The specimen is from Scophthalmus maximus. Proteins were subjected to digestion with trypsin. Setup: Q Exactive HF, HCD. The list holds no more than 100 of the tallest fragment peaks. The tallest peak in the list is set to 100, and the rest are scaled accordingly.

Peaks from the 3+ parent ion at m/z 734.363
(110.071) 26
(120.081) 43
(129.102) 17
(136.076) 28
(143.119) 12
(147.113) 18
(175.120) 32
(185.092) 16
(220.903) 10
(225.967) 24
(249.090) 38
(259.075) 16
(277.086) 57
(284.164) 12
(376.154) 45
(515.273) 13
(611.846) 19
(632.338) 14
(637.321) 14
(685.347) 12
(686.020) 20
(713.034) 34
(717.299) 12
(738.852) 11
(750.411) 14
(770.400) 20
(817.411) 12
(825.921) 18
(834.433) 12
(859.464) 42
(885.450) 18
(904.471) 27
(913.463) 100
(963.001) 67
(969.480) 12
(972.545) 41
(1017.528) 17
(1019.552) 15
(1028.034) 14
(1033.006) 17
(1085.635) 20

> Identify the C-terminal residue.
It is arginine (R).

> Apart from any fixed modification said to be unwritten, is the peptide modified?
Yes. Modification entry: oxidation on M1.

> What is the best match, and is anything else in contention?
M[Oxidation]EVGTQAMDHLINILQTDR, high, 99%

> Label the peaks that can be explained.
y16^2 (913.463) | y17^2 (963.001) | b2 (277.086) | b3 (376.154) | y7 (859.464) | y8 (972.545) | a2 (249.090) | prec-CH4SO^3 (713.034) | y1 (175.120) | y16-H2O^2 (904.471) | H immonium (110.071) | y13^2 (770.400) | y9 (1085.635) | y10^2 (611.846) | y14-NH3^2 (825.921) | b2-H2O (259.075) | y5 (632.338) | y14^2 (834.433) | y18^3 (685.347)